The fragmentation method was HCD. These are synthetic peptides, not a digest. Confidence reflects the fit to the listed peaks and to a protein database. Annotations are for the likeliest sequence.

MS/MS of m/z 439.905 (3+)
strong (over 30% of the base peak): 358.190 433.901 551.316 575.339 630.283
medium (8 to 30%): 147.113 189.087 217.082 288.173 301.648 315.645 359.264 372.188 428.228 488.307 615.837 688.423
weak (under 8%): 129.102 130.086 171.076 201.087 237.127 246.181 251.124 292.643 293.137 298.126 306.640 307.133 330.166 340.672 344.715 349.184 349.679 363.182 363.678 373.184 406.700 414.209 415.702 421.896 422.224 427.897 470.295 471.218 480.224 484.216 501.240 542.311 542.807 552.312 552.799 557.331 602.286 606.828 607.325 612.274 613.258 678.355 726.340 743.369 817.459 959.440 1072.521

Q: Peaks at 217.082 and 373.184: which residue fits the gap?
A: The step is 156.102; arginine (R) has residue mass 156.101 and matches it.

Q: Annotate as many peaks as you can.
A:
m/z 147.113: y1+ +K
m/z 246.181: y2+ +V
m/z 359.264: y3+ +L
m/z 488.307: y4+ +E
m/z 575.339: y5+ +S
m/z 288.173: y5++
m/z 688.423: y6+ +L
m/z 344.715: y6++
m/z 817.459: y7+ +E
m/z 551.316: y9++ +RQ
m/z 615.837: y10++ +E
m/z 217.082: b2+ +SE
m/z 373.184: b3+ +R
m/z 501.240: b4+ +Q
m/z 251.124: b4++
m/z 630.283: b5+ +E
m/z 315.645: b5++
m/z 743.369: b6+ +L
m/z 372.188: b6++
m/z 415.702: b7++ +S
m/z 959.440: b8+ +E
m/z 480.224: b8++
m/z 1072.521: b9+ +L
m/z 129.102: y1-H2O+
m/z 130.086: y1-NH3+
m/z 470.295: y4-H2O+
m/z 557.331: y5-H2O+
m/z 542.311: y9-H2O++
m/z 542.807: y9-NH3++
m/z 606.828: y10-H2O++
m/z 607.325: y10-NH3++
m/z 484.216: b4-NH3+
m/z 612.274: b5-H2O+
m/z 613.258: b5-NH3+
m/z 306.640: b5-H2O++
m/z 307.133: b5-NH3++
m/z 726.340: b6-NH3+
m/z 363.182: b6-H2O++
m/z 363.678: b6-NH3++
m/z 406.700: b7-H2O++
m/z 471.218: b8-H2O++
m/z 189.087: a2+
m/z 602.286: a5+
m/z 433.901: precursor-H2O+++
m/z 330.166: internal ELS
m/z 414.209: internal ERQ

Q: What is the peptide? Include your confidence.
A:
  SERQELSELVK | 99%

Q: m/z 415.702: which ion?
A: For m/z 415.702, the assignment is b7++: the first 7 residues (SERQELS), charge 2+.